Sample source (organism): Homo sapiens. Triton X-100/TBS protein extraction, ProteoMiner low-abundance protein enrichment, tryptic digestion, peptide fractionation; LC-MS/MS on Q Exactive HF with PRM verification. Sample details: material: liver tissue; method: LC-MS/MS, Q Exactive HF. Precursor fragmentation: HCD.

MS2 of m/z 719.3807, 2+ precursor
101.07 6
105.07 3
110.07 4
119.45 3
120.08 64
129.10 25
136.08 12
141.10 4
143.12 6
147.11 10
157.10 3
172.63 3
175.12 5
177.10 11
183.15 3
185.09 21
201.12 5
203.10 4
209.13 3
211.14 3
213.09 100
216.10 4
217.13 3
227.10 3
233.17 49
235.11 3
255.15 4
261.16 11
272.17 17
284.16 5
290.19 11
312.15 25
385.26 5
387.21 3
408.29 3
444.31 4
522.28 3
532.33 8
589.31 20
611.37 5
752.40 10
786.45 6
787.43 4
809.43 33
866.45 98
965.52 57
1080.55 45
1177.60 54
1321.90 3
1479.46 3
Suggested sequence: LFPDVGGGYFLPR
Posterior probability: 0.99
Close rivals: none in contention
Modifications: none
Chemical formula: C70H100N16O17
Mass error: +1.1 ppm
Bonds covered: 8 of 12
Protein's organism: Homo sapiens
Neutral mass: 1436.747 Da
Order not fixed by the main ion series: L1-F2, G7-F10
Matched peaks: 120.08 = immonium F; 129.10 = internal VG-CO; 136.08 = immonium Y; 157.10 = internal VG; 175.12 = y1; 183.15 = internal LP-CO; 185.09 = internal PD-CO; 211.14 = internal LP; 213.09 = internal PD; 233.17 = a2; 255.15 = y2-NH3; 261.16 = b2; 272.17 = y2; 312.15 = internal PDV; 385.26 = y3; 589.31 = y11(2+); 809.43 = y7; 866.45 = y8; 965.52 = y9; 1080.55 = y10; 1177.60 = y11